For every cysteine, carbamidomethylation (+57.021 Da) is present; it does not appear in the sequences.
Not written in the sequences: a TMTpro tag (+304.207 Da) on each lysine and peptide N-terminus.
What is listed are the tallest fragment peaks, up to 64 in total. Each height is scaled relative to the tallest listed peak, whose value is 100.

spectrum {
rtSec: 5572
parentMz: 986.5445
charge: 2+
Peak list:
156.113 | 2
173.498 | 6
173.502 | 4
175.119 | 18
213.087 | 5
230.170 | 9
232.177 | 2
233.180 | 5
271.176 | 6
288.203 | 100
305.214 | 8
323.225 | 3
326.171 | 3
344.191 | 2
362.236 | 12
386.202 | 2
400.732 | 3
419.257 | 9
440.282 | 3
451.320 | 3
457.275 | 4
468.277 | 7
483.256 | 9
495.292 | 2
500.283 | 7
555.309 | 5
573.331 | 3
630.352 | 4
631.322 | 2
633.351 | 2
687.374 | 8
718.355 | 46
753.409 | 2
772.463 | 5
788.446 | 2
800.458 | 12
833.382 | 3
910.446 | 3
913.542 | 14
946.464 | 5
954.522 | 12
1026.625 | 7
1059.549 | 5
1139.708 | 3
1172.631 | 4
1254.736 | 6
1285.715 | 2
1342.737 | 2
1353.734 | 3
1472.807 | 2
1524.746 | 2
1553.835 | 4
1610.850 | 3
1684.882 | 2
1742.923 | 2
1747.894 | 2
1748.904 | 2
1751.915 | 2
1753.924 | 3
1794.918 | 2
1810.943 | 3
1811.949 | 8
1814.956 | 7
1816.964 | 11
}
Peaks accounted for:
175.12 → y1 +R
288.20 → y2 +I
500.28 → y4 +PD
631.32 → y5 +M
718.36 → y6 +S
833.38 → y7 +D
946.46 → y8 +I
1059.55 → y9 +I
1172.63 → y10 +I
1285.72 → y11 +L
1342.74 → y12 +G
1553.84 → y15 +PGG
1610.85 → y16 +G
362.24 → b1 +G
419.26 → b2 +G
573.33 → b4 +PG
630.35 → b5 +G
687.37 → b6 +G
800.46 → b7 +L
913.54 → b8 +I
1026.63 → b9 +I
1139.71 → b10 +I
1254.74 → b11 +D
1472.81 → b13 +SM
1684.88 → b15 +PD
271.18 → y2-NH3
386.20 → y3-NH3
483.26 → y4-NH3
772.46 → a7
213.09 → int PD
326.17 → int PDI
495.29 → int PGGGLI
305.21 → intact tag
Possible sequences:
1. GGPGGGLIIIDSMPDIR - very strong
Molecular formula: C80[13C]7H147N21[15N]2O26S
Calculated mass: 1971.0784 Da
Bonds covered: 14 of 16
From protein: Protein unc-13 homolog A (Unc13a, Q62768)
Precursor neutral mass: 1971.074 Da
Order taken from the database: P3-G4, P14-D15

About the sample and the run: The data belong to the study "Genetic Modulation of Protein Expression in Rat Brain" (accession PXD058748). The sample was obtained from Rattus norvegicus. Recorded for this sample: material: whole brain. Enzyme: trypsin. Fragmentation was carried out by HCD, with Orbitrap Fusion as the instrument.